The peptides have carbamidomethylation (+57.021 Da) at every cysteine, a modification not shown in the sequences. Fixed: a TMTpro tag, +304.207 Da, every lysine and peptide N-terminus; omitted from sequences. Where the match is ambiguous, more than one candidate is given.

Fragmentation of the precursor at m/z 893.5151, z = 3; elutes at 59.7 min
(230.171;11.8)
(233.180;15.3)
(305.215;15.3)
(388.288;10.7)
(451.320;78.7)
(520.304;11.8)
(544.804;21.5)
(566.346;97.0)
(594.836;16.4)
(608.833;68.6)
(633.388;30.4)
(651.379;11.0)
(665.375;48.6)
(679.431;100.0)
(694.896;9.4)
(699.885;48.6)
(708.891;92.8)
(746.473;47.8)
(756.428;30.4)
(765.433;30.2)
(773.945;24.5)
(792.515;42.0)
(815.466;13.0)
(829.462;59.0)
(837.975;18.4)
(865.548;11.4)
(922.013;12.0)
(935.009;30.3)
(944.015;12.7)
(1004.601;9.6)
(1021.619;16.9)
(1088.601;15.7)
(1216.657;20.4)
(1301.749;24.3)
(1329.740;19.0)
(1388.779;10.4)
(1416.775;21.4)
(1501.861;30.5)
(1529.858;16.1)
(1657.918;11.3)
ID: IREQQEQLSLQQTIIDK (very strong, 99%)
PTMs: only the fixed ones | Formula: C104[13C]14H202N28[15N]4O37 | Theoretical neutral mass: 2677.5260 Da | Error: -0.9 ppm | Share of listed intensity explained: 80% | Bonds covered: 10 of 16 | Measured neutral mass: 2677.523 Da | Residues the ladder does not order: I1-E6, Q12-T13
Matched peaks: [(305.215, "tag ion"), (451.320, "y(1)"), (544.804, "b(6)++"), (566.346, "y(2)"), (608.833, "b(7)++"), (665.375, "b(8)++"), (679.431, "y(3)"), (699.885, "b(9)-H2O++"), (708.891, "b(9)++"), (756.428, "b(10)-H2O++"), (765.433, "b(10)++"), (792.515, "y(4)"), (829.462, "b(11)++"), (935.009, "b(13)-H2O++"), (944.015, "b(13)++"), (1004.601, "y(6)-NH3"), (1021.619, "y(6)"), (1088.601, "b(6)"), (1216.657, "b(7)"), (1301.749, "a(8)"), (1329.740, "b(8)"), (1388.779, "a(9)"), (1416.775, "b(9)"), (1501.861, "a(10)"), (1529.858, "b(10)"), (1657.918, "b(11)")]

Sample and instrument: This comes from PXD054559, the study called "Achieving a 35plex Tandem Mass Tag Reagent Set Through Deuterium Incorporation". The sample under study is from Homo sapiens. Recorded for this sample: material: cells. The sample was digested using trypsin. The experiment used HCD for fragmentation.